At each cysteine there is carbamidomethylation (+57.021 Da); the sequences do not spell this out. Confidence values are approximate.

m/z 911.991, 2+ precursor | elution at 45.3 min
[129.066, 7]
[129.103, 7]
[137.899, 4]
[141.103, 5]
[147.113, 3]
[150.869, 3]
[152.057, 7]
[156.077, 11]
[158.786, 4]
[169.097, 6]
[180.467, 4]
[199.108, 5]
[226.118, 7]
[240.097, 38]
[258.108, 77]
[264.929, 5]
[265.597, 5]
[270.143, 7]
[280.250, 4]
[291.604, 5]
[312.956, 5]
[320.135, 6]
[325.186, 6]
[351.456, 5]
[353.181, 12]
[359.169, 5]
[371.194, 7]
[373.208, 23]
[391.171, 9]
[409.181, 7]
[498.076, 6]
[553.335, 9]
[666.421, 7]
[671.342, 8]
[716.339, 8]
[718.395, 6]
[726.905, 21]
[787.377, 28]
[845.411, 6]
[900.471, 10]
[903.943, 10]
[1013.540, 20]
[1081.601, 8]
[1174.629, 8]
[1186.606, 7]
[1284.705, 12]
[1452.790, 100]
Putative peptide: EQIPAGTLLLAVEDPEK, probability 99%
Modified residues: none; Formula: C81H135N19O28; Share of listed intensity explained: 71%; Bonds covered: 9 of 16; Taxon: Homo sapiens; Order not fixed by the main ion series: E1-Q2, P4-A5, G6-L8, V12-D14, P15-E16
Peak identities:
[129.066, 7] = internal AG
[129.103, 7] = y1-H2O
[137.899, 4] = ?
[141.103, 5] = internal PA-CO
[147.113, 3] = y1
[150.869, 3] = ?
[152.057, 7] = ?
[156.077, 11] = ?
[158.786, 4] = ?
[169.097, 6] = internal PA
[180.467, 4] = ?
[199.108, 5] = ?
[226.118, 7] = internal PAG
[240.097, 38] = b2-H2O
[258.108, 77] = b2
[264.929, 5] = ?
[265.597, 5] = ?
[270.143, 7] = ?
[280.250, 4] = ?
[291.604, 5] = ?
[312.956, 5] = ?
[320.135, 6] = ?
[325.186, 6] = ?
[351.456, 5] = ?
[353.181, 12] = b3-H2O
[359.169, 5] = ?
[371.194, 7] = b3
[373.208, 23] = y3
[391.171, 9] = ?
[409.181, 7] = ?
[498.076, 6] = ?
[553.335, 9] = internal PAGTLL
[666.421, 7] = ?
[671.342, 8] = ?
[716.339, 8] = y6
[718.395, 6] = y14-NH3++
[726.905, 21] = y14++
[787.377, 28] = y7
[845.411, 6] = ?
[900.471, 10] = y8
[903.943, 10] = ?
[1013.540, 20] = y9
[1081.601, 8] = ?
[1174.629, 8] = ?
[1186.606, 7] = ?
[1284.705, 12] = y12
[1452.790, 100] = y14

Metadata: The sample under study is from Homo sapiens. Sample conditions: run type: fraction series; strain: MHCC97H; material: cells; health: hepatocellular carcinoma; method: Q Exactive, data-dependent LC-MS/MS; fraction: fraction 2. The experiment used HCD for fragmentation.